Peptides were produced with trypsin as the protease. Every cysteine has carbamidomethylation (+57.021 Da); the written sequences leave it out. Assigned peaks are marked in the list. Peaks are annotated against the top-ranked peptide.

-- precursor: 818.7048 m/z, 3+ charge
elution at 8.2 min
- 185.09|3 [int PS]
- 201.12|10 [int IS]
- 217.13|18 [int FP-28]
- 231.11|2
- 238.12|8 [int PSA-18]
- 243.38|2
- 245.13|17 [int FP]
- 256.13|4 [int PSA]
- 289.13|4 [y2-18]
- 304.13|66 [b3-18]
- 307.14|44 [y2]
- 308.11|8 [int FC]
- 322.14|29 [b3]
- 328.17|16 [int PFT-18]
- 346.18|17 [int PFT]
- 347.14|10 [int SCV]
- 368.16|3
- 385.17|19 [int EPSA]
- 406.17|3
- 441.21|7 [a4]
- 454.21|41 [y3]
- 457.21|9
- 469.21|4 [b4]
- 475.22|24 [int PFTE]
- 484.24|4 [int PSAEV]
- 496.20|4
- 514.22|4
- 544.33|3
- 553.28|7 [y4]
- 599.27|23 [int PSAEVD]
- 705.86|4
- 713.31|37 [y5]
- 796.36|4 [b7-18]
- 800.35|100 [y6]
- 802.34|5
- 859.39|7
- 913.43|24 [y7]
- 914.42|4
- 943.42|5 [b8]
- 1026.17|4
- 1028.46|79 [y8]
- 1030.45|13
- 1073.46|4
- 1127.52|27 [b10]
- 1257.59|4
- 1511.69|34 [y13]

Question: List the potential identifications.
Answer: SSFFPFTEPSAEVDISCVFCK (99%)

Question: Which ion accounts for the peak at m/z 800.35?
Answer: The peak at m/z 800.35 comes from y6, that is, the last 6 residues (SCVFCK), charge 1+.

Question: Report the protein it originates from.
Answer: Phenylalanine--tRNA ligase alpha subunit (pheS, P56146, Helicobacter pylori), residues 238 to 258.